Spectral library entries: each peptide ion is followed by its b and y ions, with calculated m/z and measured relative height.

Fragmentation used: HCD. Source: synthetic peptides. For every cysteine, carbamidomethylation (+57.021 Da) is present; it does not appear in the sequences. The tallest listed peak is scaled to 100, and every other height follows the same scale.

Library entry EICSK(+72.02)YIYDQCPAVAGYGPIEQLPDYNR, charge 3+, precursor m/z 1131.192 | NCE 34
(664.305,100) = y5
(452.225,68) = y3
(1301.648,50) = y11
(1244.627,34) = y10
(1034.490,32) = y8
(1521.733,31) = y13
(1592.770,30) = y14
(777.389,27) = y6
(905.448,25) = y7
(175.119,16) = y1
(453.227,16) = y7^2+
(1464.712,12) = y12
(289.162,8) = y2
(1147.574,7) = y9
(1074.474,5) = b18^2+
(243.134,5) = b2
(567.252,5) = y4
(1691.839,4) = y15
(1859.929,4) = y17
(1495.205,3) = y25^2+
(622.817,3) = y10^2+
(761.370,2) = y13^2+
(1631.763,2) = y27^2+
(1762.876,2) = y16
(930.468,1) = y17^2+
(332.656,1) = y5^2+

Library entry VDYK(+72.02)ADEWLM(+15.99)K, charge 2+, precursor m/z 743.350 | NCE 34
(908.418,100) = y7
(294.148,58) = y2
(147.113,44) = y1
(837.381,40) = y6
(407.232,39) = y3
(215.103,36) = b2
(1108.534,32) = y8
(593.312,21) = y4
(722.354,20) = y5
(1271.598,11) = y9
(578.282,9) = b4
(1386.625,7) = y10
(554.771,6) = y8^2+
(636.302,3) = y9^2+
(893.389,2) = b7
(649.319,2) = b5
(1079.468,2) = b8

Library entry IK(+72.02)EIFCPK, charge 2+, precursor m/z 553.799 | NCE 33
(244.166,100) = y2
(314.207,59) = b2
(443.250,46) = b3
(147.113,41) = y1
(556.334,7) = b4
(703.403,4) = b5

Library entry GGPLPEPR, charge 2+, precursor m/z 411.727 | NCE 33
(498.267,100) = y4
(272.172,67) = y2
(212.103,40) = b3
(611.351,9) = y5
(175.119,8) = y1
(249.637,5) = y4^2+
(708.404,4) = y6
(401.214,2) = y3
(115.050,2) = b2
(325.187,1) = b4
(354.706,1) = y6^2+
(306.179,1) = y5^2+

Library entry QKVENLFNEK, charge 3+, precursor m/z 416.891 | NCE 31
(537.267,100) = y4
(147.113,50) = y1
(390.198,49) = y3
(276.155,19) = y2
(650.351,18) = y5
(325.679,17) = y5^2+
(269.137,8) = y4^2+
(599.315,7) = b5
(893.436,6) = y7
(764.394,6) = y6
(485.272,4) = b4
(992.505,4) = y8
(712.399,3) = b6
(560.803,3) = y9^2+
(973.510,3) = b8
(356.229,2) = b3
(257.161,2) = b2
(195.603,1) = y3^2+
(382.701,1) = y6^2+
(430.237,1) = b7^2+

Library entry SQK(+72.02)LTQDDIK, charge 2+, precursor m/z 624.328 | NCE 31
(719.357,100) = y6
(832.441,85) = y7
(416.214,81) = b3
(1032.557,79) = y8
(216.098,66) = b2
(147.113,60) = y1
(260.197,37) = y2
(618.309,17) = y5
(375.224,15) = y3
(516.782,14) = y8^2+
(490.251,14) = y4
(529.298,9) = b4
(580.812,5) = y9^2+
(988.458,5) = b8
(630.346,4) = b5
(873.431,2) = b7
(1101.542,2) = b9
(758.404,2) = b6
(416.724,1) = y7^2+
(379.706,1) = b6^2+
(1160.616,1) = y9

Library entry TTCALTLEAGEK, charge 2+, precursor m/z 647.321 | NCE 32
(747.388,100) = y7
(147.113,80) = y1
(533.257,56) = y5
(1091.540,53) = y10
(860.472,49) = y8
(203.103,38) = b2
(276.155,33) = y2
(404.214,32) = y4
(546.274,27) = y10^2+
(333.177,23) = y3
(931.509,19) = y9
(434.170,7) = b4
(374.198,7) = y7^2+
(363.133,4) = b3
(1192.588,2) = y11
(1018.487,2) = b10

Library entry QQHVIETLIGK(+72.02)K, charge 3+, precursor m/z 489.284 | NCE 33
(404.250,100) = y3
(517.334,93) = y4
(394.183,22) = b3
(347.229,22) = y2
(493.252,21) = b4
(630.419,19) = y5
(731.466,17) = y6
(147.113,14) = y1
(836.426,11) = b7
(606.336,10) = b5
(860.509,10) = y7
(735.378,9) = b6
(259.171,6) = y4^2+
(368.193,3) = b6^2+
(973.593,3) = y8
(418.717,3) = b7^2+
(257.124,3) = b2
(949.510,2) = b8
(303.672,2) = b5^2+
(247.130,2) = b4^2+
(315.713,1) = y5^2+

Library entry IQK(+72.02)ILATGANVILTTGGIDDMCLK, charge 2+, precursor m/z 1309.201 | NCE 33
(442.266,100) = b3
(555.350,24) = b4
(242.150,15) = b2
(1008.449,12) = y9
(147.113,6) = y1
(739.471,6) = b6
(668.434,5) = b5
(260.197,4) = y2
(951.427,4) = y8
(1181.689,3) = b11
(1777.882,2) = y17
(1109.497,2) = y10
(968.578,2) = b9
(840.519,2) = b7

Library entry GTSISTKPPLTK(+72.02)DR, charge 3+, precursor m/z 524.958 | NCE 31
(898.499,100) = y7
(449.753,73) = y7^2+
(607.841,50) = y10^2+
(435.240,31) = b9^2+
(159.076,31) = b2
(175.119,26) = y1
(801.446,25) = y6
(707.899,25) = y12^2+
(591.310,17) = y4
(513.801,13) = y8^2+
(490.262,13) = y3
(664.383,11) = y11^2+
(290.146,10) = y2
(772.420,9) = b8
(296.158,5) = y4^2+
(675.367,5) = b7
(704.394,4) = y5
(401.227,4) = y6^2+
(1026.594,4) = y8
(338.187,2) = b7^2+
(1214.674,1) = y10
(758.422,1) = y13^2+
(1127.642,1) = y9
(699.877,1) = b13^2+

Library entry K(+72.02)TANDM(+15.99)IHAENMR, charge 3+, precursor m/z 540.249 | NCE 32
(659.287,100) = y11^2+
(620.282,96) = y5
(757.341,95) = y6
(709.811,56) = y12^2+
(623.769,41) = y10^2+
(379.174,39) = y6^2+
(302.171,37) = b2
(549.245,34) = y4
(870.425,25) = y7
(175.119,24) = y1
(566.747,23) = y9^2+
(420.202,23) = y3
(509.234,18) = y8^2+
(602.278,12) = b5
(435.716,11) = y7^2+
(373.208,8) = b3
(500.232,7) = b8^2+
(306.159,6) = y2
(487.251,4) = b4
(535.750,4) = b9^2+
(1132.487,3) = y9
(749.313,3) = b6
(1017.460,2) = y8
(375.160,2) = b6^2+
(1246.530,1) = y10
(657.293,1) = b11^2+
(1070.494,1) = b9
(862.398,1) = b7
(244.129,1) = b4^2+
(301.643,1) = b5^2+
(722.813,1) = b12^2+
(275.126,1) = y4^2+